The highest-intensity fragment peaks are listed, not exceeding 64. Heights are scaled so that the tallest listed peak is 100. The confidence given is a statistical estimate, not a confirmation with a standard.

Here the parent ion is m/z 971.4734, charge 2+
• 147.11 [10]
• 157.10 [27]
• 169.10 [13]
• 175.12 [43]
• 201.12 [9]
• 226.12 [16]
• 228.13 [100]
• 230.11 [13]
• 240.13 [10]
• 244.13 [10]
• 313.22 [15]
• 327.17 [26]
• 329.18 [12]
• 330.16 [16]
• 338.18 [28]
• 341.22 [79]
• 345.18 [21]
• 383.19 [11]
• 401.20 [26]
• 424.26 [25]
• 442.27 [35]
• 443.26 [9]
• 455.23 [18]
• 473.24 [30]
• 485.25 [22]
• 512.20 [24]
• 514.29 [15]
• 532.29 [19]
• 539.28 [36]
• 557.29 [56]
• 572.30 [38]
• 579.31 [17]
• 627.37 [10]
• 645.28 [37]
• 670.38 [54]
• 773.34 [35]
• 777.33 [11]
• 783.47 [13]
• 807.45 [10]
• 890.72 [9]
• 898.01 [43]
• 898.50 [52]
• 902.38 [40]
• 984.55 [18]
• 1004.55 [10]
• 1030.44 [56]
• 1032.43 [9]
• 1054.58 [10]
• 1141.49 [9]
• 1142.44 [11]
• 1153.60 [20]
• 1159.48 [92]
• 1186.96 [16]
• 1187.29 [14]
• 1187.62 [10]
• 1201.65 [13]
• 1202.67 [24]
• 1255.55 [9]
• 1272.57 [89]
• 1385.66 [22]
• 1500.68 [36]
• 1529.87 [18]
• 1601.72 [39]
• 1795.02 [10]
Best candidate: [Carbamyl]-LALTDILEQEQC[Carbamidomethyl]FYR (prob. 0.99)
Mods: carbamylation on the N-terminus and carbamidomethylation on C12 | Intensity explained: 61% | Protein: Transcription initiation factor TFIID subunit 2 (TAF2, Q6P1X5) | Order taken from the database: none
Identified fragments:
b(1): 157.10
y(1): 175.12
b(2): 228.13
a(3): 313.22
int LTD: 330.16
y(2): 338.18
b(3): 341.22
int ALTD: 401.20
b(4)-H2O: 424.26
b(4): 442.27
y(3): 485.25
b(5)-H2O: 539.28
b(5): 557.29
y(4): 645.28
b(6): 670.38
y(5): 773.34
b(7): 783.47
y(6): 902.38
y(7): 1030.44
y(8): 1159.48
y(9)-NH3: 1255.55
y(9): 1272.57
y(10): 1385.66
y(11): 1500.68
y(12): 1601.72

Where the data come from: This sample is of Homo sapiens origin. Conditions of this sample: strain: U2OS; treatment: hydroxyurea; time: 24 h; extract: His10-SUMO-2 conjugate purification (denaturing). For digestion, trypsin was used. Ion dissociation was performed by HCD.